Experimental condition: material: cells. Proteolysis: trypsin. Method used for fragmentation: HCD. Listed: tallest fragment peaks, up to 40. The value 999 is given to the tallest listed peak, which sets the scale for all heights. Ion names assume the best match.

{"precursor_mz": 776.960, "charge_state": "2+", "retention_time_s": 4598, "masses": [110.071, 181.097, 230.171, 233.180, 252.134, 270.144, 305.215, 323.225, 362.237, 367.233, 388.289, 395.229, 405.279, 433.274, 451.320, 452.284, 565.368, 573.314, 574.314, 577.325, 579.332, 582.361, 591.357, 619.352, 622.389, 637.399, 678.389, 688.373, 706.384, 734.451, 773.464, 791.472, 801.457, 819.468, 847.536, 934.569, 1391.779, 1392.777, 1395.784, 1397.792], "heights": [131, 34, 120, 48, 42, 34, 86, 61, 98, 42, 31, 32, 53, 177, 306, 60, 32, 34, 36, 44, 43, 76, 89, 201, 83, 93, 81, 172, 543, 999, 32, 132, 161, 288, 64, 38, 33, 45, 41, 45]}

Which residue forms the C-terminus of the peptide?
That is lysine (K).

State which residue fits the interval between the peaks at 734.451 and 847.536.
They sit 113.085 apart, and that matches leucine or isoleucine (L/I) (residue mass 113.084).

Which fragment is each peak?
y1 +K(+304.21) (451.320), y2 +W (637.399), y3 +P (734.451), y4 +I (847.536), y5 +S (934.569), b1 +(+304.21)-G (362.237), b2 +A (433.274), b3 +W (619.352), b4 +S (706.384), b5 +I (819.468), b4-18 (688.373), b5-18 (801.457), a2 (405.279), a3 (591.357), a4 (678.389), a5 (791.472), tag ion (305.215)

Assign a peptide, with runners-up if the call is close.
- (+304.21)-GAWSIPWK(+304.21) - almost certain, 99%

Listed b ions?
b1, b2, b3, b4 and b5.